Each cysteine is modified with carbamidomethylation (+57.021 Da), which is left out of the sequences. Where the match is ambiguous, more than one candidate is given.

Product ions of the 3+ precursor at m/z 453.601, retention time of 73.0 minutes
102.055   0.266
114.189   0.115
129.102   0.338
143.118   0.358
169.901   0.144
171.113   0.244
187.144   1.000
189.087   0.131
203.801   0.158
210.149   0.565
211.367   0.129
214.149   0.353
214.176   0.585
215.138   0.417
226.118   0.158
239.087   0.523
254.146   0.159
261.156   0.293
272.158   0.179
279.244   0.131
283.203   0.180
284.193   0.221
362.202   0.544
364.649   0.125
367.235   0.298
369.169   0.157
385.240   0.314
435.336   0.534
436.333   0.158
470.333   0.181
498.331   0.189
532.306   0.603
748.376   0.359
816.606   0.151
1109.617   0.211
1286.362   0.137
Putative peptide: TLLGLLSEGLTNK
How sure: 0.99
Modified residues: none
Elemental formula: C60H107N15O20
Calculated mass: 1357.7817 Da
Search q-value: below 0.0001
Measured neutral mass: 1357.781 Da
Residues whose order the peaks leave open: T1-L2, L3-G4, S7-E8, G9-L10, N12-K13
Marked peaks: Imm-E (102.055), y1-H2O (129.102), a2 (187.144), b2 (215.138), y2 (261.156), internal GLT (272.158), y3 (362.202), b4-H2O (367.235), b4 (385.240), a5 (470.333), b5 (498.331), y5 (532.306), y7 (748.376)

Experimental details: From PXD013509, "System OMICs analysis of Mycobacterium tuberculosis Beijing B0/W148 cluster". The sample was prepared from Mycobacterium tuberculosis. Proteogenomic and multi-omics characterisation of Mycobacterium tuberculosis strain RUS_B0, a representative of the Beijing B0/W148 cluster, compared with reference strain H37Rv. Label-free proteomics of cultured cells was combined with genome and RNA-seq data to find expression differences, correct gene start sites and identify new genes; the H37Rv proteome came from a separate dataset. The sample: material: cells; medium: Middlebrook 7H9 with OADC; extract: whole-cell lysate, in-gel trypsin digest. The enzyme used for digestion was trypsin. The peptides were measured on Q Exactive.